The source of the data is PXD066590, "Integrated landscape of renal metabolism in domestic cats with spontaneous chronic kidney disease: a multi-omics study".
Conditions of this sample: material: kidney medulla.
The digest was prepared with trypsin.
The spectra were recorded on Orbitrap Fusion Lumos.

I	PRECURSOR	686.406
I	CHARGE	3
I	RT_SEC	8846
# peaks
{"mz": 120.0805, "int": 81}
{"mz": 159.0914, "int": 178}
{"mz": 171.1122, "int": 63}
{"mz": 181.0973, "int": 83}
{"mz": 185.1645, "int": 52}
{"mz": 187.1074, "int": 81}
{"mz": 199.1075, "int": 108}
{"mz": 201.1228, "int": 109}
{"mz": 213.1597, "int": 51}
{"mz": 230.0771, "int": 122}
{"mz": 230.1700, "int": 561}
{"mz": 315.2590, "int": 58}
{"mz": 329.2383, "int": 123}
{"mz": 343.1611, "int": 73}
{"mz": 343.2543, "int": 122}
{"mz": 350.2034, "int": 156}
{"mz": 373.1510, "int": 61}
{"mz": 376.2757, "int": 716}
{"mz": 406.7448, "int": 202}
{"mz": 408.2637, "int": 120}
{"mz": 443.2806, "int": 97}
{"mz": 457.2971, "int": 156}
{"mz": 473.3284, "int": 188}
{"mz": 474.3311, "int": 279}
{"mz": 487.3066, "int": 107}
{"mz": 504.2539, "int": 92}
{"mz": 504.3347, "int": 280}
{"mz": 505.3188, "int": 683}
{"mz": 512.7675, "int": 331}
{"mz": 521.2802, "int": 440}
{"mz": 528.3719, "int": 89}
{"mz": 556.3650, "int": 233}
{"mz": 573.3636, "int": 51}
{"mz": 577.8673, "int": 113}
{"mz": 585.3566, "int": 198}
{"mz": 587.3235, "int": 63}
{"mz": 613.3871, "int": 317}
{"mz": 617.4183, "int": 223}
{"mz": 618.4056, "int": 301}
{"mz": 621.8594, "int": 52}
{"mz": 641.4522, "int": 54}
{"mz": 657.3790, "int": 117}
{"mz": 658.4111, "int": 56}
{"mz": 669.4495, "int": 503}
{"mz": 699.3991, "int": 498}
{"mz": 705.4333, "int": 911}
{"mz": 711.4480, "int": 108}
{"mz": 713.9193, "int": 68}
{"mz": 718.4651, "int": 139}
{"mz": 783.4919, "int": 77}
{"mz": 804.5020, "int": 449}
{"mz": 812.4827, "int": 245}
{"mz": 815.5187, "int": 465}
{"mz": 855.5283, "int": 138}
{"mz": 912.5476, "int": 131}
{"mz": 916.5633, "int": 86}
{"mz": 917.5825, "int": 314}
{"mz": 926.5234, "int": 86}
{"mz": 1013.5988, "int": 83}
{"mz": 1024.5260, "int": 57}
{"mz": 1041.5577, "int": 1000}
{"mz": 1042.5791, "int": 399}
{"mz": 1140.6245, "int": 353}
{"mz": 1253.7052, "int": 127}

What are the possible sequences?
[TMT6plex]-LNQNLNDVLVSLEK[TMT6plex]
Posterior probability: 0.99
Close rivals: none

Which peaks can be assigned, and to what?
185.1645 int. VL-CO, 187.1074 int. VS, 201.1228 int. SL, 213.1597 int. VL, 230.0771 int. ND, 230.1700 cleaved tag, 315.2590 a1, 343.1611 int. LND, 343.2543 b1, 376.2757 y1, 457.2971 b2, 487.3066 y2-H2O, 505.3188 y2, 585.3566 b3, 618.4056 y3, 699.3991 b4, 705.4333 y4, 804.5020 y5, 812.4827 b5, 917.5825 y6, 926.5234 b6, 1024.5260 b7-NH3, 1041.5577 b7, 1140.6245 b8, 1253.7052 b9

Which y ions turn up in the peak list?
y1, y2, y3, y4, y5 and y6.

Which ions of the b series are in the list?
b1, b2, b3, b4, b5, b6, b7, b8 and b9.

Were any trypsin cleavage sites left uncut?
None present.